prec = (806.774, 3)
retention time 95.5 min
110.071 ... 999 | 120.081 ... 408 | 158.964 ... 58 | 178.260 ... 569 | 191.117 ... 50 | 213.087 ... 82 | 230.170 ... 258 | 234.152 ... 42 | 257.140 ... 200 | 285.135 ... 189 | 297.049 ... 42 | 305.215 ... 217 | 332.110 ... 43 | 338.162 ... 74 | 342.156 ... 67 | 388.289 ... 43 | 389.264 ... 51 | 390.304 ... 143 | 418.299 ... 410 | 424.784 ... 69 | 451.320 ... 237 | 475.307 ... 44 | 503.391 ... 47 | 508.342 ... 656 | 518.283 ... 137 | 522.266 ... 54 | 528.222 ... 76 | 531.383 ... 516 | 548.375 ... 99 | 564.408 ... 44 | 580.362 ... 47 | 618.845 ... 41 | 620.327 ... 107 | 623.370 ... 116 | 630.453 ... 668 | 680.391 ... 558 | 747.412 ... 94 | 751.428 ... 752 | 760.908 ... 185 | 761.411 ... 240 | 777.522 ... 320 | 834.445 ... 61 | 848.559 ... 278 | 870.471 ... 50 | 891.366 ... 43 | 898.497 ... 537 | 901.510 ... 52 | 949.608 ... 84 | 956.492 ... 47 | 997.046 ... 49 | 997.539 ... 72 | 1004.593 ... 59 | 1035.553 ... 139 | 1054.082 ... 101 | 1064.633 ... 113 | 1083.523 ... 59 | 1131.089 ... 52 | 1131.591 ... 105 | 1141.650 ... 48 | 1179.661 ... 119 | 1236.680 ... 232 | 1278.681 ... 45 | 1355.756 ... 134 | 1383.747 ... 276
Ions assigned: {"Imm-H": 110.071, "y(5)": 751.428, "b(3)": 630.453, "y(2)": 508.342, "y(4)": 680.391, "y(6)": 898.497, "b(2)": 531.383, "b(1)": 418.299, "Imm-F": 120.081, "b(4)": 777.522, "b(5)": 848.559, "b(10)": 1383.747, "b(11)^2+ M+1": 761.411, "y(1)": 451.320, "b(9)": 1236.680, "intact tag": 305.215, "internal-FH-CO": 257.140, "internal-FH": 285.135, "b(11)^2+": 760.908, "a(1)": 390.304, "y(7)": 1035.553, "y(7)^2+": 518.283, "a(10)": 1355.756, "b(8)": 1179.661, "y(3)": 623.370, "b(7)": 1064.633, "y(9)^2+": 620.327, "b(6)": 949.608, "internal-GFH": 342.156, "b(12)^2+": 834.445, "a(2)": 503.391, "internal-TDD": 332.110}
Plausible peptides:
- (tmtpro)-LLVFATDDGFHFAGDGK(tmtpro) (confident)
PTMs: a TMTpro tag on the N-terminus and a TMTpro tag on K17
Theoretical neutral mass: 2417.2876 Da
Intensity explained: 78%
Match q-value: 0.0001
Taxon: Mus musculus
Residues the ladder does not order: none

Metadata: Species sampled: Mus musculus. Conditions of this sample: material: heart. Digestion was done with trypsin. The peptide ions were fragmented by HCD; the mass spectrometer was Orbitrap Fusion Lumos.